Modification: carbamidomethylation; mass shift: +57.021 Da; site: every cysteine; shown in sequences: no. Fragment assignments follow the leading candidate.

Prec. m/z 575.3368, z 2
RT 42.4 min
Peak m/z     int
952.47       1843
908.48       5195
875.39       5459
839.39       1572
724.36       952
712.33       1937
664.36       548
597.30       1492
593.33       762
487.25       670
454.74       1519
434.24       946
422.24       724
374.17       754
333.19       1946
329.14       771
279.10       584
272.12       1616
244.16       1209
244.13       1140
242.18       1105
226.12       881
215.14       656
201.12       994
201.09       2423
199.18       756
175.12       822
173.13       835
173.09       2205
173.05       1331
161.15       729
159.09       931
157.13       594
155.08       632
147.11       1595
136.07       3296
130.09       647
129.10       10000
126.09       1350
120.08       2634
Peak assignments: y(1) +K at 147.11 | y(3) +FQ at 422.24 | y(5) +EI at 664.36 | y(7) +PF at 908.48 | y(7)^2 at 454.74 | b(2) +IK at 242.18 | y(1)-H2O at 129.10 | y(1)-NH3 at 130.09 | int PFE at 374.17 | int PFEI at 487.25 | F immonium at 120.08
Interpretation: IKPFEIFQK
Match confidence: 0.95
Chemical formula: C57H88N12O13; Mass error: -0.3 ppm; Bonds covered: 4 of 8; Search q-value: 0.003; Measured neutral mass: 1148.659 Da

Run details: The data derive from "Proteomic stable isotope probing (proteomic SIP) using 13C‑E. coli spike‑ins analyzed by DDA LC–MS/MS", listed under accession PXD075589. The sample: organism: mouse gut microbiome with Escherichia coli spike-in; material: feces peptides spiked with E. coli peptides; treatment: 13C-labeled E. coli peptide spike-in; dose: 50 atom% 13C. The digest was prepared with trypsin. Mass spectrometer: Orbitrap Fusion. Fragmentation method: HCD.